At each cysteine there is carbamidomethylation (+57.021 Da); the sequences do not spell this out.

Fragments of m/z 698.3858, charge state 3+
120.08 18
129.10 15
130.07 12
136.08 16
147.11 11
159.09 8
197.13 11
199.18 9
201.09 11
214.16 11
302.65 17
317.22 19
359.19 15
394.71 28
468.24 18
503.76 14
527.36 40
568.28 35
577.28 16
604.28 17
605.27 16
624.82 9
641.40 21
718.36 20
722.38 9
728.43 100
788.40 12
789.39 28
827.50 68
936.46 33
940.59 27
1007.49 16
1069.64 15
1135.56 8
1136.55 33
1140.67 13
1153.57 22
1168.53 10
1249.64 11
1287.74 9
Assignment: QLDGAHIAFAELVSNPIGLK [very strong]
Modified residues: none | Elemental formula: C95H153N25O28 | Precursor mass error: +1.9 ppm | Intensity explained: 87% | Bond coverage: 9 of 19 | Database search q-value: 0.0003 | Precursor neutral mass: 2092.136 Da | Residues whose order the peaks leave open: Q1-A8, A10-E11, P16-I17, G18-L19
Ion assignments: 120.08 = imm F | 129.10 = y(1)-H2O+ | 147.11 = y(1)+ | 201.09 = internal AE | 214.16 = a(2)+ | 302.65 = b(6)-H2O++ | 317.22 = y(3)+ | 359.19 = b(7)-H2O++ | 394.71 = b(8)-H2O++ | 468.24 = b(9)-H2O++ | 503.76 = b(10)-H2O++ | 527.36 = y(5)+ | 568.28 = b(11)-H2O++ | 604.28 = b(6)-H2O+ | 605.27 = b(6)-NH3+ | 624.82 = b(12)-H2O++ | 641.40 = y(6)+ | 718.36 = b(7)-NH3+ | 728.43 = y(7)+ | 788.40 = b(8)-H2O+ | 789.39 = b(8)-NH3+ | 827.50 = y(8)+ | 936.46 = b(9)-NH3+ | 940.59 = y(9)+ | 1007.49 = b(10)-NH3+ | 1135.56 = b(11)-H2O+ | 1136.55 = b(11)-NH3+ | 1140.67 = y(11)+ | 1153.57 = b(11)+ | 1249.64 = b(12)-NH3+ | 1287.74 = y(12)+

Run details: The protease used was trypsin. Spectra from Q Exactive, fragmentation method HCD.